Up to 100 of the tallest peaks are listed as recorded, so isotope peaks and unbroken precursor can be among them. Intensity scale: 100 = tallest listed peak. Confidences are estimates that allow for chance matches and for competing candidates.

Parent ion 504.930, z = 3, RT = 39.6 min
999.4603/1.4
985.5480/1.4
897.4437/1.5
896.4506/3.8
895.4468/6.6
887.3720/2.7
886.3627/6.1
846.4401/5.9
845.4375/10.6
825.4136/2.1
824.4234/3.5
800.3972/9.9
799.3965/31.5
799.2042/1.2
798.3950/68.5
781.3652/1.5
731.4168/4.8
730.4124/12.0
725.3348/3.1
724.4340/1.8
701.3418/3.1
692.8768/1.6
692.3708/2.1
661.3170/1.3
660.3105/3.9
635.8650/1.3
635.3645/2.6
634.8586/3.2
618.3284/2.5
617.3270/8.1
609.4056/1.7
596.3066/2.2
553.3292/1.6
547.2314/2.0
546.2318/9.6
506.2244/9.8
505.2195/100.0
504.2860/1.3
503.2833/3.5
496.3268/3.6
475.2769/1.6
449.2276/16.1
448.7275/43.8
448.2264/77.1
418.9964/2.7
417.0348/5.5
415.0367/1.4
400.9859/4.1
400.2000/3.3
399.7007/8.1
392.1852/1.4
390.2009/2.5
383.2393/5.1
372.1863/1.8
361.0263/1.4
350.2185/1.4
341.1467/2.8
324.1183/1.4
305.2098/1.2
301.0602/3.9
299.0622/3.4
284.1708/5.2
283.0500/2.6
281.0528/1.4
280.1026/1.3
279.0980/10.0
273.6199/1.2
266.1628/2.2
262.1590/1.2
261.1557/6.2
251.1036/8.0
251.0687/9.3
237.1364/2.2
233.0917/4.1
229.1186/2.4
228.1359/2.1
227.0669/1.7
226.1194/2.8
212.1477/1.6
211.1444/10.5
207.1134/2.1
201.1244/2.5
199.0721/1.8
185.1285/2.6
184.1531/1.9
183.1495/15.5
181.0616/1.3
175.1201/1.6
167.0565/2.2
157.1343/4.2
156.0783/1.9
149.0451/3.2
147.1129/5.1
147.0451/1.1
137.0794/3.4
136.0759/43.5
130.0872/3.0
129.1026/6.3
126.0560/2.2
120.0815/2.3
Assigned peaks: 147.1129: y1, 284.1708: y2, 383.2393: y3, 496.3268: y4, 609.4056: y5, 305.2098: y5²⁺, 724.4340: y6, 475.2769: y8²⁺, 553.3292: y9²⁺, 634.8586: y10²⁺, 692.3708: y11²⁺, 129.1026: y1-H2O, 130.0872: y1-NH3, 266.1628: y2-H2O, 227.0669: b2-H2O, 546.2318: b4-H2O, 273.6199: b4-H2O²⁺, 886.3627: b7-H2O, 999.4603: b8-H2O, 341.1467: internal-PQD, 350.2185: internal-IVH, 136.0759: immonium Y, 137.0794: immonium Y 13C, 547.2314: b4-H2O 13C, 635.3645: y10²⁺ 13C, 635.8650: y10²⁺ 13C2, 692.8768: y11²⁺ 13C, 887.3720: b7-H2O 13C
Matches:
1. EDYRPQDLIVHK | 99%
Mods: none
Elemental formula: C67H105N19O21
Calculated monoisotopic mass: 1511.7732 Da
Bond coverage: 10 of 11
Species: Aspergillus oryzae
Order taken from the database: P5-Q6
Likely interfering peptide: YDLNLENK (2+), giving 261.1557: y2, 279.0980: b2, 390.2009: y3, 503.2833: y4, 506.2244: b4, 617.3270: y5, 730.4124: y6, 845.4375: y7

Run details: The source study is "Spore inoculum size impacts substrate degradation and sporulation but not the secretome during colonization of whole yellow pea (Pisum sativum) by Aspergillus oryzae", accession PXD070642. Organisms in this study: Lathyrus oleraceus and Aspergillus oryzae RIB40. Recorded for this sample: material: aqueous extract of colonized pea; time: 7 days; medium: whole yellow pea (solid-state fermentation). The proteins were cleaved with trypsin. Data acquired on Orbitrap Exploris 480.